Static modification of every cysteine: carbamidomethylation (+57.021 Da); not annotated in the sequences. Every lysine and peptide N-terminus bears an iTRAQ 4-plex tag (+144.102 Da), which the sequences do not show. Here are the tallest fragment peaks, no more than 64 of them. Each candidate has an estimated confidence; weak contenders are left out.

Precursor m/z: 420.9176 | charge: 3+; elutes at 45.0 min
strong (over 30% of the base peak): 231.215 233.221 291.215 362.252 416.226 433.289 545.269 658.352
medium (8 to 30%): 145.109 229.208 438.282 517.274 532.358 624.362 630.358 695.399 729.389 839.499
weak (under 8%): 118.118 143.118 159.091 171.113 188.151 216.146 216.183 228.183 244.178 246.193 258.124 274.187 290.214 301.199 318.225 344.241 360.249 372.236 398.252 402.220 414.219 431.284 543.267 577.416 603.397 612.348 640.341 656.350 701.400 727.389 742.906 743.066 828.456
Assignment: VGDELAVAAK
Reliability: 99%
Competing matches: nothing close
Mods: only the fixed ones | Calculated mass: 1259.7329 Da | Intensity explained: 71% | Bond coverage: 9 of 9 | Species: Neisseria gonorrhoeae | Measured neutral mass: 1259.731 Da | Residues whose order the peaks leave open: none
Peak identities: 143.118 (internal AV-CO), 145.109 (cleaved tag), 171.113 (internal AV), 216.183 (a1), 244.178 (b1), 274.187 (y1-NH3), 291.215 (y1), 301.199 (b2), 344.241 (y2-H2O), 362.252 (y2), 416.226 (b3), 433.289 (y3), 517.274 (a4), 532.358 (y4), 545.269 (b4), 603.397 (y5), 630.358 (a5), 640.341 (b5-H2O), 658.352 (b5), 701.400 (a6), 729.389 (b6), 828.456 (b7)

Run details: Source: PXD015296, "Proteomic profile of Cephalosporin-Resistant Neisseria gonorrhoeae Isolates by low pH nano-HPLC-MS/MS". The sample material stems from Neisseria gonorrhoeae. Experimental condition: material: cells; medium: GC agar; time: 20 h growth; extract: whole-cell lysate, tryptic peptides; itraq channels: reference strain ATCC 49226 (114) and three cephalosporin-resistant clinical isolates (115, 116, 117). Digest: trypsin. MS/MS acquired on Q Exactive.